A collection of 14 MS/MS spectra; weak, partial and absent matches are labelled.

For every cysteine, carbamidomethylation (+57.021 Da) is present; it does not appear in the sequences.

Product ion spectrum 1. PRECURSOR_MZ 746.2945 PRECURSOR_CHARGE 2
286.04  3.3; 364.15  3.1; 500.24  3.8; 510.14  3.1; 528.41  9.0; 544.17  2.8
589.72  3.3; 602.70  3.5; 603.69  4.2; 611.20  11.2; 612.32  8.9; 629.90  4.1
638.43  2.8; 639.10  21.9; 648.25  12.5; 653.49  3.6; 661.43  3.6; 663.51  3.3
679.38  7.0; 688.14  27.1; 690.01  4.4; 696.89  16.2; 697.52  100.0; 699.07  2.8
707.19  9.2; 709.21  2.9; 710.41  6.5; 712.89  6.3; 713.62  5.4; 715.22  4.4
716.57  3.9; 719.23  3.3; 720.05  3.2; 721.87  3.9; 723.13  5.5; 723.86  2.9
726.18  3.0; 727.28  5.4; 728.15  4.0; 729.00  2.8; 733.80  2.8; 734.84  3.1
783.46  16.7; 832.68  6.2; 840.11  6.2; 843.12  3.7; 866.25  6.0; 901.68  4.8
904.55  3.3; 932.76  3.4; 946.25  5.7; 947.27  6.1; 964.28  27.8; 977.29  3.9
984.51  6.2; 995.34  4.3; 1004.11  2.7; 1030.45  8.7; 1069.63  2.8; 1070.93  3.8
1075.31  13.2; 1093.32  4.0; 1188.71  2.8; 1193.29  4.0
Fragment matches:
783.46	y6
964.28	y7 +T[+79.9663]
1093.32	y8 +E
528.41	b5
1030.45	b9
688.14	b11++ +YT[+79.9663]
364.15	y3-H3PO4
995.34	y8-H3PO4
1075.31	y8-H2O
611.20	b6-H3PO4
639.10	b11-H3PO4++
697.52	precursor-H3PO4++
Peptide: GLDIET[+79.9663]PSHYT[+79.9663]V
Chance of being right: 0.80
Next best: GLDIET[+79.9663]PS[+79.9663]HYTV - 0.10; GLDIET[+79.9663]PSHY[+79.9663]TV - 0.10
Too few site-determining ions to place the modification firmly.
Precursor neutral mass: 1490.574 Da

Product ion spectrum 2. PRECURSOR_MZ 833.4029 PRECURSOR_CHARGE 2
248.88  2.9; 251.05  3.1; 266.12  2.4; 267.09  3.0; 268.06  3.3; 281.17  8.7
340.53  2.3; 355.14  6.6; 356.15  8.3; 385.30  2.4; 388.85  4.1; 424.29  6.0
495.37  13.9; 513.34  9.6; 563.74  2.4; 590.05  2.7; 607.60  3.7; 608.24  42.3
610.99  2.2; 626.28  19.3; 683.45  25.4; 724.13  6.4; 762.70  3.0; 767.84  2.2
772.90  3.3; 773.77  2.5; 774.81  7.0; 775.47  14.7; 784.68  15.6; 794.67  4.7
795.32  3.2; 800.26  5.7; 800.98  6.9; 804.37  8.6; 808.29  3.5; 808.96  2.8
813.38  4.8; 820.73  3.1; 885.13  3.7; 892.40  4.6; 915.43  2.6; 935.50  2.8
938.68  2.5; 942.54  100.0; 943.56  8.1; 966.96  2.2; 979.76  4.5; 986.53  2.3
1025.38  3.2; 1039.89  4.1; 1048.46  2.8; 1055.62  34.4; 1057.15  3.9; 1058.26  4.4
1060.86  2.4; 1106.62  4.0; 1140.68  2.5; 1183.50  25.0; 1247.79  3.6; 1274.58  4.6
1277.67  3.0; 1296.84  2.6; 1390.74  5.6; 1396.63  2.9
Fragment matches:
942.54	y8
1055.62	y9 +L
1183.50	y11 +GA
1296.84	y12 +L
1277.67	b12
1390.74	b13 +I
683.45	y13-H3PO4++
385.30	b4-H3PO4
513.34	b6-H3PO4
626.28	b7-H3PO4
804.37	b8-NH3
892.40	a9
784.68	precursor-H3PO4++
943.56	y8 isotope
Peptide: DSS[+79.9663]LGALPVDELIEK
Chance of being right: 0.75
Next best: DS[+79.9663]SLGALPVDELIEK - 0.25
Too few site-determining ions to place the modification firmly.
Precursor neutral mass: 1664.791 Da

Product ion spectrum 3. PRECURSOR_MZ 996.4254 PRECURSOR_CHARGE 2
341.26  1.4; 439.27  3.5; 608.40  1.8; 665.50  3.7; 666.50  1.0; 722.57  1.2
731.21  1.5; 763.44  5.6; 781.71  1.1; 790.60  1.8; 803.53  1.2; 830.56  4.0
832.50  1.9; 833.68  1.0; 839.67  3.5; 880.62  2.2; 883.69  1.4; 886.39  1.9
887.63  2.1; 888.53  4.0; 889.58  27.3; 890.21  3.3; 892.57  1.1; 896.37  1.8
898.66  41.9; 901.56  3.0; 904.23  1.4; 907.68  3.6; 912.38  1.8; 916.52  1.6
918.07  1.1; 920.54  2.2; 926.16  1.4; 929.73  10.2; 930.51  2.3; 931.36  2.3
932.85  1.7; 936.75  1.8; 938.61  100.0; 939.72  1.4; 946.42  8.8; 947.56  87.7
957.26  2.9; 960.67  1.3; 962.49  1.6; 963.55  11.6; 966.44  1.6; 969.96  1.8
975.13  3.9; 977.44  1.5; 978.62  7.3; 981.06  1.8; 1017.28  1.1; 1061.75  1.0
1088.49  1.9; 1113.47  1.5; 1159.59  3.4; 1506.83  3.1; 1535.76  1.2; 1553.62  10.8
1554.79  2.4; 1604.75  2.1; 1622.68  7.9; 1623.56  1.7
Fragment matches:
439.27	y3 +S[+79.9663]PR
763.44	y6 +PAR
1159.59	y10
888.53	y16++
1553.62	b15
341.26	y3-H3PO4
665.50	y6-H3PO4
832.50	y7-H3PO4
839.67	y16-H3PO4++
1622.68	b16-H3PO4
947.56	precursor-H3PO4++
833.68	y7-H3PO4 isotope
1554.79	b15 isotope
1623.56	b16-H3PO4 isotope
Peptide: TDSEVTSLAASS[+79.9663]PARS[+79.9663]PR
Chance of being right: 0.90
Next best: TDSEVTSLAAS[+79.9663]SPARS[+79.9663]PR - 0.05
Too few site-determining ions to place the modification firmly.
Elemental formula: C74H128N24O36P2
Explained intensity: 32%
Precursor neutral mass: 1990.836 Da

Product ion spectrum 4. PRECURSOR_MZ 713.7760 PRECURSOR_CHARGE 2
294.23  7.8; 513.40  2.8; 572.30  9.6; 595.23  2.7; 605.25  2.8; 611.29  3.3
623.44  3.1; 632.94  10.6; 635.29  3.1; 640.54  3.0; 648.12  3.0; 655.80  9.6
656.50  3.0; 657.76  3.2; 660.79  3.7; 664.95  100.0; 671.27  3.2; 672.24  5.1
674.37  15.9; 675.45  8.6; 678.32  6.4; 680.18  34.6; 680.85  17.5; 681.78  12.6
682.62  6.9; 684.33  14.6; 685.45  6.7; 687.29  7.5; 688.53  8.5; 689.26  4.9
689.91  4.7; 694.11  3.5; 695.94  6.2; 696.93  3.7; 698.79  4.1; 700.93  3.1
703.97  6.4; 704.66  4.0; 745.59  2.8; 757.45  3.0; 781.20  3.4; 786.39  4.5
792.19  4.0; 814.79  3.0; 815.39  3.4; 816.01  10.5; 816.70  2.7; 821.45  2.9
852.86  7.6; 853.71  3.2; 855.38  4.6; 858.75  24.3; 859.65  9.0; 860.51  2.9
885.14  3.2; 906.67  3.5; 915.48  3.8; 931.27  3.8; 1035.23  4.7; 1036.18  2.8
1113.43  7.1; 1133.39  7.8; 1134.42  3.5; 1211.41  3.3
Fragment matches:
294.23	y2 +M[+15.9949]K
572.30	y4 +YD
687.29	y5 +D
931.27	y7 +DE
1211.41	y9 +S[+79.9663]L
611.29	b5
855.38	b7 +ED
1133.39	b9 +YD
1113.43	y9-H3PO4
513.40	b5-H3PO4
757.45	b7-H3PO4
664.95	precursor-H3PO4++
1134.42	b9 isotope
Peptide: SKS[+79.9663]LDEDYDM[+15.9949]K
Chance of being right: 0.90
Next best: S[+79.9663]KSLDEDYDM[+15.9949]K - 0.10
Too few site-determining ions to place the modification firmly.
Elemental formula: C55H88N13O27PS
Explained intensity: 33%
Precursor neutral mass: 1425.537 Da

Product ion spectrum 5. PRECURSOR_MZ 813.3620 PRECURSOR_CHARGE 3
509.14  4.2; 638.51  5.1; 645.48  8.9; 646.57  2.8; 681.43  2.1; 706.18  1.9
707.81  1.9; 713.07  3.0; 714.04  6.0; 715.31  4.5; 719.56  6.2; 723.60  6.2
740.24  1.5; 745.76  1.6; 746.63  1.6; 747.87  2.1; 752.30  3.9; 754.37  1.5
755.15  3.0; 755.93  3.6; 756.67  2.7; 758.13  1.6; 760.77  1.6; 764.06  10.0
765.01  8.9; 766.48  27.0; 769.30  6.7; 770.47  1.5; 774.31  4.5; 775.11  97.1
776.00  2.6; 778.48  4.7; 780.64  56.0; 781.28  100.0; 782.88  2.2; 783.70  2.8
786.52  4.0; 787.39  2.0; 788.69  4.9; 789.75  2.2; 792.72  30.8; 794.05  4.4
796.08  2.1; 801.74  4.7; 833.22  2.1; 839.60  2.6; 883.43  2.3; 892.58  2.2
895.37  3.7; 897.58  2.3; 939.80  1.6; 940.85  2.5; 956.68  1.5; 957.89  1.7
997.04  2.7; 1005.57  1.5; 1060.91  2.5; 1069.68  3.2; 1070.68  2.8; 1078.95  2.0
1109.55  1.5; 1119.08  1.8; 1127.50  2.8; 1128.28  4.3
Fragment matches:
895.37	b8
645.48	y7 or b6
780.64	precursor-H3PO4+++
Peptide: AIDEESLHTS[+79.9663]SGDNEKPAVSSGK
Chance of being right: 0.35
Next best: AIDEESLHT[+79.9663]SSGDNEKPAVSSGK - 0.25; AIDEESLHTSS[+79.9663]GDNEKPAVSSGK - 0.15; AIDEES[+79.9663]LHTSSGDNEKPAVSSGK - 0.10
Too few site-determining ions to place the modification firmly.
Precursor neutral mass: 2437.064 Da

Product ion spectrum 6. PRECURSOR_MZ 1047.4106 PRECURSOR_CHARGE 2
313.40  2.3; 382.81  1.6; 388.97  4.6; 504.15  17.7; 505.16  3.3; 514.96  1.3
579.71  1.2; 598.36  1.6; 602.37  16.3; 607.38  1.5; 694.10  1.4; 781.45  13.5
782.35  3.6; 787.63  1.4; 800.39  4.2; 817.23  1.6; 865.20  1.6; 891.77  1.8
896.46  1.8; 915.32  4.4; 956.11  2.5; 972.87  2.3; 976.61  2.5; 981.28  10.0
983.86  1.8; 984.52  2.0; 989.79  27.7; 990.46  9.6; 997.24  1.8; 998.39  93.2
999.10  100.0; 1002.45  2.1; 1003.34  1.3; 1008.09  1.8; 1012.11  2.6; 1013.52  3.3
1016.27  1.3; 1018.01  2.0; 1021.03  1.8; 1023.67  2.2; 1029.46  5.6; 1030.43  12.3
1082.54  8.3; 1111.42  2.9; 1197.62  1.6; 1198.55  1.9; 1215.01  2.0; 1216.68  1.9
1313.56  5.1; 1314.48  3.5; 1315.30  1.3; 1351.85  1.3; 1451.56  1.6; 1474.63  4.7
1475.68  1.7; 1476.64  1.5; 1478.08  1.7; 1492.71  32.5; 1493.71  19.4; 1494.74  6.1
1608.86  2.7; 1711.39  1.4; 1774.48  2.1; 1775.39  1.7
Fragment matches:
607.38	y7
781.45	y9 +SS
1082.54	y12 +GED
1492.71	y16
602.37	b4
1198.55	b10
1313.56	b11 +D
1474.63	y16-H2O
800.39	b7-H3PO4
984.52	a8
504.15	y11-H2O++ or b4-H3PO4
998.39	precursor-H3PO4++
782.35	y9 isotope
1314.48	b11 isotope
1493.71	y16 isotope
Peptide: RYS[+79.9663]DPAQNGEDSSGSGGSSR
Chance of being right: 0.90
Elemental formula: C77H121N28O39P
Explained intensity: 47%
Precursor neutral mass: 2092.807 Da

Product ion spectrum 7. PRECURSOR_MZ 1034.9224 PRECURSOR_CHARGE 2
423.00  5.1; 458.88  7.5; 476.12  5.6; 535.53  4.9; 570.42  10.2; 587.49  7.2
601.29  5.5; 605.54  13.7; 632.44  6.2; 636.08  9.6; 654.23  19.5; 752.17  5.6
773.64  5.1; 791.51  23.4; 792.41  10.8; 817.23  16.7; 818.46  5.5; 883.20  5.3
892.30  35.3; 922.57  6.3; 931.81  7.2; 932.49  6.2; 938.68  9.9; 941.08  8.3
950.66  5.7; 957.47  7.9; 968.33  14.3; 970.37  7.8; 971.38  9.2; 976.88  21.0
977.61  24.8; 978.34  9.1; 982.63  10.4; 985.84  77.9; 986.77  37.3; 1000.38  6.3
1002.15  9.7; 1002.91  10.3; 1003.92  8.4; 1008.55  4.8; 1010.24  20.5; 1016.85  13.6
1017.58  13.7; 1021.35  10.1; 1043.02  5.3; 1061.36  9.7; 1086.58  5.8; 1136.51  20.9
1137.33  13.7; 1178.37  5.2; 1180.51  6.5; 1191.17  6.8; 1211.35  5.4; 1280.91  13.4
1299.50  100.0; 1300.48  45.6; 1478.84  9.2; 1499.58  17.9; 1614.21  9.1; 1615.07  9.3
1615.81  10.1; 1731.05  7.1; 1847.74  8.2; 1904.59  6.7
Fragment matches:
476.12	y5
605.54	y6 +E
791.51	y7 +W
892.30	y8 +T
1021.35	y9 +E
1136.51	y10 +D
1299.50	y11 +Y
1499.58	y13 +SI
941.08	y16++ +S[+79.9663]VD
570.42	b5
752.17	b7-H2O
1180.51	b11-H3PO4
1847.74	b16-H2O
1904.59	b17-H2O
985.84	precursor-H3PO4++
792.41	y7 isotope
1137.33	y10 isotope
1300.48	y11 isotope
Peptide: TSS[+79.9663]VDSIYDETWEQGSGK
Chance of being right: 0.55
Next best: TS[+79.9663]SVDSIYDETWEQGSGK - 0.30; T[+79.9663]SSVDSIYDETWEQGSGK - 0.15
Too few site-determining ions to place the modification firmly.
Precursor neutral mass: 2067.830 Da

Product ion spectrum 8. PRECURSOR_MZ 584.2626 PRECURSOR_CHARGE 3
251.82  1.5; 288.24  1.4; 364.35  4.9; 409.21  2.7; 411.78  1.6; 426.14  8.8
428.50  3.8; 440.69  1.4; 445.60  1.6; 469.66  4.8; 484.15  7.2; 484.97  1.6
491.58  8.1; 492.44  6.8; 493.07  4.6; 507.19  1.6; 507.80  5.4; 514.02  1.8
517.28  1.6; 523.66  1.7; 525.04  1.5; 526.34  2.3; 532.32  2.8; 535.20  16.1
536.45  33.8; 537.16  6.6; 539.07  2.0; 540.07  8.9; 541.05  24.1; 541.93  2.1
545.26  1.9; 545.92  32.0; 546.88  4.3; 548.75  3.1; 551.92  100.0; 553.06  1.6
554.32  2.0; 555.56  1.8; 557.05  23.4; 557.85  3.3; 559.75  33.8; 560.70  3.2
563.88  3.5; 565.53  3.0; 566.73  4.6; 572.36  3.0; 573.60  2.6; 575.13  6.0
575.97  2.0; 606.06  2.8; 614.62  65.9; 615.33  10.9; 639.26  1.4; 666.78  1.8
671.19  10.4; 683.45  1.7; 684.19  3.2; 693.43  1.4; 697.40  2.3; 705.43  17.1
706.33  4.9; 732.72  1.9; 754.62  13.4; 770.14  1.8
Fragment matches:
614.62	y10++
671.19	y11++ +L
754.62	y12++ +S[+79.9663]
705.43	y12-H3PO4++
426.14	b5-H3PO4
557.05	y9++ or b11-H3PO4++
551.92	precursor-H3PO4+++
Peptide: GGES[+79.9663]LDEQQGERIPR
Chance of being right: 0.99
Elemental formula: C67H112N23O30P
Explained intensity: 44%
Precursor neutral mass: 1749.766 Da

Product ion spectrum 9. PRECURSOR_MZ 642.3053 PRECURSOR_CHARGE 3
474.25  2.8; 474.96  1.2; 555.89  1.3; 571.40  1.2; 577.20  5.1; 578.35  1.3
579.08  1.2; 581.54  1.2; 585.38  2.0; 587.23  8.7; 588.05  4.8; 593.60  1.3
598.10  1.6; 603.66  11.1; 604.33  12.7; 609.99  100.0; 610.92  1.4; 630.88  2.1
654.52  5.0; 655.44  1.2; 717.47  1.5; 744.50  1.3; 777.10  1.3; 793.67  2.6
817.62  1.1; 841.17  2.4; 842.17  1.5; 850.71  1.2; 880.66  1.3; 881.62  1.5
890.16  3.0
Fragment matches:
474.25	y8++
587.23	y10++ +PE
890.16	b15++
654.52	b6-H3PO4
841.17	b15-H3PO4++
609.99	precursor-H3PO4+++
655.44	b6-H3PO4 isotope
Peptide: LGREES[+79.9663]PETESNKIQK
Chance of being right: 0.90
Elemental formula: C76H130N23O33P
Explained intensity: 66%
Precursor neutral mass: 1923.894 Da

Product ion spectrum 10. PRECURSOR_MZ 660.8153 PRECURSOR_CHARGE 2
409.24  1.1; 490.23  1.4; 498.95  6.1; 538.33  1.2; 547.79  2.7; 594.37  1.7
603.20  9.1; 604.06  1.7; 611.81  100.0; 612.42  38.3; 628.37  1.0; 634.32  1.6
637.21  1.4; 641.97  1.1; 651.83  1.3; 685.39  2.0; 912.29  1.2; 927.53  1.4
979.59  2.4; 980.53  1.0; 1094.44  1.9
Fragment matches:
409.24	y3 +FDK
547.79	y8++
498.95	y8-H3PO4++
490.23	b4-H2O
611.81	precursor-H3PO4++
Peptide: LLS[+79.9663]NKFEFDK
Chance of being right: 0.99
Elemental formula: C58H90N13O20P
Explained intensity: 62%
Precursor neutral mass: 1319.616 Da

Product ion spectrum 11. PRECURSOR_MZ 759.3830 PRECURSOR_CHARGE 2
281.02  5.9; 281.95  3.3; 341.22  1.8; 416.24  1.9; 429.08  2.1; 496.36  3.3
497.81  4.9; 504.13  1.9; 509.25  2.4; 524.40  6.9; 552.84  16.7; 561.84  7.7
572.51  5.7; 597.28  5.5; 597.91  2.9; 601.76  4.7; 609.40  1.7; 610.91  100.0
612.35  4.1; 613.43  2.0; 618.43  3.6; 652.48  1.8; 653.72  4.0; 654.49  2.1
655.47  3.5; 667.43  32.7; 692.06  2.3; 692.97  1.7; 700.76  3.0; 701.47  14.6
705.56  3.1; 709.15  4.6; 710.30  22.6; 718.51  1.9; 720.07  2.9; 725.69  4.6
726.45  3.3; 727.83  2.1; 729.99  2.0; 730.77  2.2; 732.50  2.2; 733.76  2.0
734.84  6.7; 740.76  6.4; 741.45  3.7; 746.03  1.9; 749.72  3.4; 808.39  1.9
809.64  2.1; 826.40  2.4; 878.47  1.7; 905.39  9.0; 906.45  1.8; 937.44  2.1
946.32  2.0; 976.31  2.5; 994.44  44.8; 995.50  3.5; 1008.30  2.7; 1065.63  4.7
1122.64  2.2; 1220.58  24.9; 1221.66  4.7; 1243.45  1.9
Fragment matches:
572.51	y5
826.40	y7 +SS[+79.9663]
994.44	y9 +PA
497.81	y9++
1220.58	y11 +PE
610.91	y11++
667.43	y12++ +L
524.40	b5
808.39	y7-H2O
1122.64	y11-H3PO4
496.36	a5
710.30	precursor-H3PO4++
995.50	y9 isotope
1221.66	y11 isotope
Peptide: LALPEPASS[+79.9663]PTVQK
Chance of being right: 0.70
Next best: LALPEPAS[+79.9663]SPTVQK - 0.25
Too few site-determining ions to place the modification firmly.
Protein: At3g57220 (F28O9.70, Q9M2M5)
Protein's organism: Arabidopsis thaliana
Precursor neutral mass: 1516.751 Da

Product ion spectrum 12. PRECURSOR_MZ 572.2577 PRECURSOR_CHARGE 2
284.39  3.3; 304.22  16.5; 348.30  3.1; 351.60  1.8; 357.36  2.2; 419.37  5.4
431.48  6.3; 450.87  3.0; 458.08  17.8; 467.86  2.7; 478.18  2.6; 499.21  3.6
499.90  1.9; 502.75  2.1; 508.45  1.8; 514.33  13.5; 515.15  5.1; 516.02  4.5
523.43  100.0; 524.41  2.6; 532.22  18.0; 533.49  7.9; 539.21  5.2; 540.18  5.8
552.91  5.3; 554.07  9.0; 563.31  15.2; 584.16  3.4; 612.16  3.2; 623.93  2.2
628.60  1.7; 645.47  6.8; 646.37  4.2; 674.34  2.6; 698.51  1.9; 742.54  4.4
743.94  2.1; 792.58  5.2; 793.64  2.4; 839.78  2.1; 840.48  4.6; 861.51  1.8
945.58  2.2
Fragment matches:
304.22	y2 +ER
419.37	y3 +D
532.22	y4 +L
645.47	y5 +I
792.58	y6 +F
499.21	b4
840.48	b7 +ILD
861.51	y7-H2O
742.54	b7-H3PO4
514.33	b5-H3PO4 or y4-H2O
523.43	precursor-H3PO4++
563.31	precursor-H2O++
793.64	y6 isotope
Peptide: S[+79.9663]PSFILDER
Chance of being right: 0.75
Next best: SPS[+79.9663]FILDER - 0.25
Too few site-determining ions to place the modification firmly.
Precursor neutral mass: 1142.501 Da

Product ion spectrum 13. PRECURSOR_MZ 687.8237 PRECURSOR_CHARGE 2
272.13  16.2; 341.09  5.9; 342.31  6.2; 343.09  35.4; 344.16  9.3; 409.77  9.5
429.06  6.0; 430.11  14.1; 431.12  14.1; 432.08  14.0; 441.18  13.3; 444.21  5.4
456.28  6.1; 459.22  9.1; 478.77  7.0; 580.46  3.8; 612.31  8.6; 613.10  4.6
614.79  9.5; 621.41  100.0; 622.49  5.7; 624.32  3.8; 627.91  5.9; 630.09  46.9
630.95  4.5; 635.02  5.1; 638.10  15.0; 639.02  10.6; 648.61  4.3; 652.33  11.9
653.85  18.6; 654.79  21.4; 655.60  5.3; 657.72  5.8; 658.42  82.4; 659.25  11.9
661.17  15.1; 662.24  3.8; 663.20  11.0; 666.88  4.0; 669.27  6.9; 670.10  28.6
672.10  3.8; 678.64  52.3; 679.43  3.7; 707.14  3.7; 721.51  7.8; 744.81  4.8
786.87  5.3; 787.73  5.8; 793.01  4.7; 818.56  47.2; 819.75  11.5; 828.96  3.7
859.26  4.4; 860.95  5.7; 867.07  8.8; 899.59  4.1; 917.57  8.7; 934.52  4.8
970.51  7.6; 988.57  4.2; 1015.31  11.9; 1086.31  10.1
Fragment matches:
272.13	y2 +PR
343.09	y3 +A
456.28	y4 +L
624.32	y6 +PA
721.51	y7 +P
818.56	y8 +P
409.77	y8++
444.21	y9-H3PO4++
459.22	b5-H3PO4
934.52	b10-H3PO4
1015.31	b10-NH3
1086.31	b11-NH3
678.64	precursor-H2O++
819.75	y8 isotope
Peptide: QSSSS[+79.9663]PPPALAPR
Chance of being right: 0.80
Next best: QSS[+79.9663]SSPPPALAPR - 0.05; QSSS[+79.9663]SPPPALAPR - 0.05
Too few site-determining ions to place the modification firmly.
Precursor neutral mass: 1373.633 Da

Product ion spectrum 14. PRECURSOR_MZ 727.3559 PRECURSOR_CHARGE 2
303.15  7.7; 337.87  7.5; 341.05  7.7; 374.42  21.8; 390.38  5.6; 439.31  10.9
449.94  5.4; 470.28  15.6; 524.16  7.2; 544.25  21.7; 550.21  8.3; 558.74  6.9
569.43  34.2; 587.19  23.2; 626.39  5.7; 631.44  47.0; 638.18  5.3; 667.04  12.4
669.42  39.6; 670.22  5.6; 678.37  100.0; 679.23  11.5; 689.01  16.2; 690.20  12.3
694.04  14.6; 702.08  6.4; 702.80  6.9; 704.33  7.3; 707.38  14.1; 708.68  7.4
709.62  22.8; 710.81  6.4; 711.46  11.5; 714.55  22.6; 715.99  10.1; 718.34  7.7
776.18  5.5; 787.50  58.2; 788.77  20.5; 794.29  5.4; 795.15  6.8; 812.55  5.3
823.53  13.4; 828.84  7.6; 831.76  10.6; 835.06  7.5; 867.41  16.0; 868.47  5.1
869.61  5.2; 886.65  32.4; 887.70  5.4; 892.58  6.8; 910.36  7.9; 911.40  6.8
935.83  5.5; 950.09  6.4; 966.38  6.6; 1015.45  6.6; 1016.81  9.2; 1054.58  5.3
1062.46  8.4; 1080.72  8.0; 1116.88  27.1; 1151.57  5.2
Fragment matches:
303.15	y2 +QR
374.42	y3 +A
544.25	y5 +GL
631.44	y6 +S
787.50	y8 +GV
886.65	y9 +V
1116.88	y11 +TE
439.31	b4
823.53	b8
910.36	b9 +S
1080.72	b11 +GL
1151.57	b12 +A
470.28	b5-H3PO4
569.43	b6-H3PO4
626.39	b7-H3PO4
812.55	b9-H3PO4
892.58	b9-H2O
550.21	b5-H2O or y11-H2O++
678.37	precursor-H3PO4++
887.70	y9 isotope
Peptide: S[+79.9663]GLTEVGVSGLAQR
Chance of being right: 0.98
Elemental formula: C57H101N18O24P
Explained intensity: 50%
Precursor neutral mass: 1452.697 Da

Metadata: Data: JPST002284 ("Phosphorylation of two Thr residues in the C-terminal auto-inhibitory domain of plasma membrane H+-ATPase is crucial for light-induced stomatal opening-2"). Organism(s): Arabidopsis thaliana. Phosphoproteome analysis of Arabidopsis guard cell protoplasts from wild type and phot1-5 phot2-1 mutant, kept under red light with or without a blue light pulse. The aim is to find which H+-ATPase sites are phosphorylated in response to blue light in a phototropin-dependent way. Digestion was done with trypsin. Data were collected on LTQ Orbitrap. Fragment tolerance: 0.5 m/z.